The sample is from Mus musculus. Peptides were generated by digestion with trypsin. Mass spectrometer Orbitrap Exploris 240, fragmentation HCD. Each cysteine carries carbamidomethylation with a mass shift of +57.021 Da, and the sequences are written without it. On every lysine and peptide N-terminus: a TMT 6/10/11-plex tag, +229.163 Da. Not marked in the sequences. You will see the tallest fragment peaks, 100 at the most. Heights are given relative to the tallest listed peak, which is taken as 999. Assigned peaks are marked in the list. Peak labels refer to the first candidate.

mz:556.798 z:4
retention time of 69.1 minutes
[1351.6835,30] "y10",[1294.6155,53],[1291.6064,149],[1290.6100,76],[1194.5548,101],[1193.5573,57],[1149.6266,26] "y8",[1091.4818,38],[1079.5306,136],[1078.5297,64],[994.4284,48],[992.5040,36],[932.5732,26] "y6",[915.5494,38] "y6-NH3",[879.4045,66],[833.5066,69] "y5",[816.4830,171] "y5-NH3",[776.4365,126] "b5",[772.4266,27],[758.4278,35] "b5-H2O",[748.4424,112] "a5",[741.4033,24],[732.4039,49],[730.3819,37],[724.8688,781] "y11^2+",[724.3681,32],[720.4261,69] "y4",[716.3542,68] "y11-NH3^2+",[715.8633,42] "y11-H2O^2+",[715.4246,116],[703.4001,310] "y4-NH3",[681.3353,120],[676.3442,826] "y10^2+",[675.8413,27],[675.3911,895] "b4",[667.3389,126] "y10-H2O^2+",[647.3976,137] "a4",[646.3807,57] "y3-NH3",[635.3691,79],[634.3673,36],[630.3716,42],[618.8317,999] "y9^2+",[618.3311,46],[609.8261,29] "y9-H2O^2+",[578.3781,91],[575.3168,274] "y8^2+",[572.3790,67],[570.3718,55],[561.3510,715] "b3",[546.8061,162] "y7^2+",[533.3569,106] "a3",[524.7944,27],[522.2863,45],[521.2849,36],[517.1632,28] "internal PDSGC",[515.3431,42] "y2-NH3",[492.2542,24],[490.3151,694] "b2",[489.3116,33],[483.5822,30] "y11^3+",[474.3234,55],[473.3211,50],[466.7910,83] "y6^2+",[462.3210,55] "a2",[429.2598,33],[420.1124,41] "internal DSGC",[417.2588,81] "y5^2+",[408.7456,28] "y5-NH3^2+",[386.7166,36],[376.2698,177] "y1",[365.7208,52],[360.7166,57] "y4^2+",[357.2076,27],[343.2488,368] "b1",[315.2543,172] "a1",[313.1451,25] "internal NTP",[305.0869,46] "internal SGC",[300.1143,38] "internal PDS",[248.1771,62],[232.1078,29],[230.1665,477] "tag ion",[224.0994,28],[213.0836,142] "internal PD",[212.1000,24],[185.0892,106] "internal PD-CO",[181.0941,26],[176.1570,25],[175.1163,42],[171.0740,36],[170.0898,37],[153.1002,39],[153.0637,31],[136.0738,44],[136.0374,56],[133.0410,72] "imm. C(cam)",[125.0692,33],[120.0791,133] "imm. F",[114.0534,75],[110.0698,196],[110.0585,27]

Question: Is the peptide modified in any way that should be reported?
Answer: None.

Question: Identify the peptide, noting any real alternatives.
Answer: IFANTPDSGCVLGMRK
Estimated confidence: secure

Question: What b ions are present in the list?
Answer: b1, b2, b3, b4 and b5.

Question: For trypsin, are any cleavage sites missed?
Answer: After R15; 1 in total.